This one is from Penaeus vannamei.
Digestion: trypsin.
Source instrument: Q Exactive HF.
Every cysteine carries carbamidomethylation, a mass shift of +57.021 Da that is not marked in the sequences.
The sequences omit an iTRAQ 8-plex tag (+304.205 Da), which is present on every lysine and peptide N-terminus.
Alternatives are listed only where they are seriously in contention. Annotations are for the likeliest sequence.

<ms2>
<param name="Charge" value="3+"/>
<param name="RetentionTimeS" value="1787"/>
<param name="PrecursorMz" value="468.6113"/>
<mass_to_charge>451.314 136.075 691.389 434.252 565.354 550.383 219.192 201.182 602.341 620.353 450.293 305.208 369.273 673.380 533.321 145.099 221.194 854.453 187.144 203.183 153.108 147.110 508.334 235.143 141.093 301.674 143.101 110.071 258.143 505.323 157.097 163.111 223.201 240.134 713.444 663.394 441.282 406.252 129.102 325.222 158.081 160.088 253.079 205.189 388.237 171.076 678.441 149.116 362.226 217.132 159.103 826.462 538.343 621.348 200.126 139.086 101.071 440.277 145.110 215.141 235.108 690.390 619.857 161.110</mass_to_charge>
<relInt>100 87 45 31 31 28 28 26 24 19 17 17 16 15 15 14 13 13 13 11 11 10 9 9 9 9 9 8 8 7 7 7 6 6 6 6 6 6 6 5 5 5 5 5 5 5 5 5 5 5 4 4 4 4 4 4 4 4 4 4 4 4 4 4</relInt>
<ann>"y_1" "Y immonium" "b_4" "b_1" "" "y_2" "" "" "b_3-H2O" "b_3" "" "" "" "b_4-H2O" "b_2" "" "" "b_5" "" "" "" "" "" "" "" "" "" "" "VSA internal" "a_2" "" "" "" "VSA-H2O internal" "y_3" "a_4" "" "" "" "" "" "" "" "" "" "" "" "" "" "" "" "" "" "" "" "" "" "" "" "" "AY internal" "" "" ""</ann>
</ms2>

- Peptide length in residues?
  Residue count: 7.

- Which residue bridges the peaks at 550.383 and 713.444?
  The gap comes to 163.061. The residue that fits is tyrosine (Y), residue mass 163.063.

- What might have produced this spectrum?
  EVSAYVK, probable, 90%

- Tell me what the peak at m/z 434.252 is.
  You are looking at b_1 at m/z 434.252, which corresponds to the first residue (E), charge 1+.

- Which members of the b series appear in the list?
  b1, b2, b3, b4 and b5.

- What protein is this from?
  Elongation factor 1-alpha (EF1A, E3T0W9), residues 173 to 179 (not unique: other genes encoding it, 1).

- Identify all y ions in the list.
  y1, y2 and y3.